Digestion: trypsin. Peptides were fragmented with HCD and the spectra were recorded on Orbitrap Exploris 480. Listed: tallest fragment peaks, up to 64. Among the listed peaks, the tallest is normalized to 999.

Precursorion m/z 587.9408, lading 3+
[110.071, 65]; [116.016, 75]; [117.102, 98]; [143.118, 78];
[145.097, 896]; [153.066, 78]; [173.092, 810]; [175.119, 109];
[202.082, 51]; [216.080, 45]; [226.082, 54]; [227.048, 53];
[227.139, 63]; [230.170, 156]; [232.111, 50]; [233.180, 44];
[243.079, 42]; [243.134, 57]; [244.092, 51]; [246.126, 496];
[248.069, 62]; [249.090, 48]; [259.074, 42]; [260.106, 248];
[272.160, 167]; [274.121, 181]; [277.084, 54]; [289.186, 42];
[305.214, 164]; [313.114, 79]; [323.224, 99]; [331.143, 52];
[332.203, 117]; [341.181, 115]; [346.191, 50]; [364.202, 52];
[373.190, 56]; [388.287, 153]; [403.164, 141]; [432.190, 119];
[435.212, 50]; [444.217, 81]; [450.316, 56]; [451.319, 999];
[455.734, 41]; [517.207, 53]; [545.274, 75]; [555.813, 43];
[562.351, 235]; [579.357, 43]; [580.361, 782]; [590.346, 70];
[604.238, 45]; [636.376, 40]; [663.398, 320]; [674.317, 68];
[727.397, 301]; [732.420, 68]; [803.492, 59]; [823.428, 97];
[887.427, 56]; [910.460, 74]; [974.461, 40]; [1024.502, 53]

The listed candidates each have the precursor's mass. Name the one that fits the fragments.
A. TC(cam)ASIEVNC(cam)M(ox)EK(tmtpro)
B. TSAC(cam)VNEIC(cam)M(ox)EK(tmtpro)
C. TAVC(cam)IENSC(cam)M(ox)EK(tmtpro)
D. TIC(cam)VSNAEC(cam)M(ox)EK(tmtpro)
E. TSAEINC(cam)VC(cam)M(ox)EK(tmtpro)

C, namely TAVC(cam)IENSC(cam)M(ox)EK(tmtpro). b and y ion matches: 6 for A, 6 for B, 12 for C, 6 for D and 6 for E.

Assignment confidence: firm, 99%
Annotation: [(451.319, "y1+"), (145.097, "a2+"), (173.092, "b2+"), (580.361, "y2+"), (246.126, "C(cam)I-CO internal"), (663.398, "y3-CH4SO+"), (727.397, "y3+"), (260.106, "VC(cam) internal"), (562.351, "y2-H2O+"), (274.121, "C(cam)I internal"), (272.160, "b3+"), (305.214, "tag ion"), (403.164, "C(cam)IE internal"), (432.190, "b4+"), (332.203, "y3-CH4SO++"), (823.428, "y4-CH4SO+"), (444.217, "y4++"), (545.274, "b5+"), (910.460, "y5-CH4SO+"), (674.317, "b6+"), (248.069, "SC(cam) internal"), (243.134, "IE internal"), (887.427, "y4+"), (373.190, "VC(cam)I internal"), (277.084, "M(ox)E internal"), (226.082, "EN-H2O internal"), (517.207, "C(cam)IEN internal"), (1024.502, "y6-CH4SO+"), (331.143, "AVC(cam) internal"), (364.202, "y3++"), (202.082, "NS internal"), (244.092, "EN internal"), (232.111, "VC(cam)-CO internal"), (435.212, "y4-H2O++"), (249.090, "M(ox)E-CO internal"), (259.074, "M(ox)E-H2O internal"), (974.461, "y5+")]